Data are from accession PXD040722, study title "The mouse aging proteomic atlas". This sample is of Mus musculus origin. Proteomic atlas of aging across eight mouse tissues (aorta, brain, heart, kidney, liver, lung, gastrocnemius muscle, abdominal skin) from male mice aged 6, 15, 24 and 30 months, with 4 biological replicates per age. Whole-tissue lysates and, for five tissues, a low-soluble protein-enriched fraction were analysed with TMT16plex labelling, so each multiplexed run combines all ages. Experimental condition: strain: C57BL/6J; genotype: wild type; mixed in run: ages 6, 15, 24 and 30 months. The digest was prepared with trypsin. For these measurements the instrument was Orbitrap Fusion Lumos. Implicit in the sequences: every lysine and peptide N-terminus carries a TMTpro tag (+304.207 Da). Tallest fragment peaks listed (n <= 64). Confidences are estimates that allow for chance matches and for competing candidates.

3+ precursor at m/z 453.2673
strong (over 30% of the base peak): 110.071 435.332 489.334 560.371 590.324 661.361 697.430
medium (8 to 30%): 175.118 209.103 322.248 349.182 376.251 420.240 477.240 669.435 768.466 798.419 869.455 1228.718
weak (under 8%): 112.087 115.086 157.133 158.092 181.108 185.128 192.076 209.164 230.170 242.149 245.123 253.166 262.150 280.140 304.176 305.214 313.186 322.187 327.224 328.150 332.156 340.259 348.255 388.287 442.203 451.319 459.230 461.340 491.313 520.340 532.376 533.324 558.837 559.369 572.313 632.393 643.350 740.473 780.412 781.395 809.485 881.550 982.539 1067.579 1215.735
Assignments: 175.12: y1, 262.15: y2, 349.18: y3, 477.24: y4, 590.32: y5, 661.36: y6, 798.42: y7, 869.46: y8, 982.54: y9, 376.25: b1, 489.33: b2, 560.37: b3, 697.43: b4, 768.47: b5, 881.55: b6, 158.09: y1-NH3, 245.12: y2-NH3, 332.16: y3-NH3, 459.23: y4-H2O, 572.31: y5-H2O, 643.35: y6-H2O, 780.41: y7-H2O, 781.40: y7-NH3, 348.26: a1, 461.34: a2, 532.38: a3, 669.44: a4, 740.47: a5, 157.13: internal LA-CO, 181.11: internal AH-CO, 185.13: internal LA, 209.10: internal AH, 242.15: internal LQ, 280.14: internal AHA, 313.19: internal ALQ, 322.19: internal LAH, 110.07: imm H, 112.09: imm R-NH3, 305.21: whole tag
Best candidate: ALAHALQSSR
Confidence: firm
Modifications: only the fixed ones
Molecular formula: C52[13C]7H101N17[15N]2O17
Matched intensity: 81%
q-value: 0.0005
Residues whose order the peaks leave open: none